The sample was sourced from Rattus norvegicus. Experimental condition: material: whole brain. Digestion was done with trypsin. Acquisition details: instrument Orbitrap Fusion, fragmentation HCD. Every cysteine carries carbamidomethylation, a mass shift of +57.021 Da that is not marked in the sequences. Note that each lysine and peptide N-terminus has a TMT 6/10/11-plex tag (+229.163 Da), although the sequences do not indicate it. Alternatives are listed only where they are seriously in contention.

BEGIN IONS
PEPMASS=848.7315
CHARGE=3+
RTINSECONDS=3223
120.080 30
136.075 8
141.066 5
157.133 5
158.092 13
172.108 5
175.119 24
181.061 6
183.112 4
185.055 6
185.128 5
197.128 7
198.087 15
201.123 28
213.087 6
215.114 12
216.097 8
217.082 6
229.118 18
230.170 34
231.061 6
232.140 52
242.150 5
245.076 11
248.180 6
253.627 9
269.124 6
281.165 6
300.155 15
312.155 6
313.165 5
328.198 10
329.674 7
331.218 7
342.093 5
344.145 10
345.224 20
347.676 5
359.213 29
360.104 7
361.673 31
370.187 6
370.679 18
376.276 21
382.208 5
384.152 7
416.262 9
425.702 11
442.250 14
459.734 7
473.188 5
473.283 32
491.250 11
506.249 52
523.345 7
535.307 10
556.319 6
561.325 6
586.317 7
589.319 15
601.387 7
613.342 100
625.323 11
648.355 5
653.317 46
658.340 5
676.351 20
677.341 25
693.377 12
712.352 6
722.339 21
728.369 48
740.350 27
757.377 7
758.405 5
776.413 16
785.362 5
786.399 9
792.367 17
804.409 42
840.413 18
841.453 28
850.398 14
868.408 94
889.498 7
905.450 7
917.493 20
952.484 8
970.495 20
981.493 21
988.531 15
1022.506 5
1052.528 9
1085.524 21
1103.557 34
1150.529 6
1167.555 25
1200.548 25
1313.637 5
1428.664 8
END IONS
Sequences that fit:
1. EM(+15.99)FSQLADLDDELDGM(+15.99)GAIGR, 0.99
Modifications: oxidation on M2 and oxidation on M16
Mass error: +0.2 ppm
Intensity explained: 72%
Backbone bonds with an ion: 16 of 20
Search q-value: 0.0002
Taxon: Rattus norvegicus
Labelled peaks: 120.08 immonium F, 158.09 y1-17, 175.12 y1, 215.11 y2-17, 230.17 cleaved tag, 232.14 y2, 242.15 int GAI, 300.16 int LAD, 328.20 y3-17, 331.22 a1, 342.09 int DDE-18, 344.15 int DLD, 345.22 y3, 359.21 b1, 360.10 int DDE, 416.26 y4, 442.25 b2-64, 473.19 int LDDE, 473.28 y5, 506.25 b2, 556.32 y6-64, 589.32 b3-64, 613.34 y7-64, 625.32 a3, 653.32 b3, 676.35 b4-64, 677.34 y7, 712.35 a4, 722.34 b4-18, 728.37 y8-64, 740.35 b4, 792.37 y8, 804.41 b5-64, 840.41 a5, 841.45 y9-64, 850.40 b5-18, 868.41 b5, 905.45 y9, 917.49 b6-64, 970.50 y10-64, 981.49 b6, 988.53 b7-64, 1052.53 b7, 1085.52 y11-64, 1103.56 b8-64, 1150.53 b8-17, 1167.56 b8, 1200.55 y12-64, 1313.64 y13-64, 1428.66 y14-64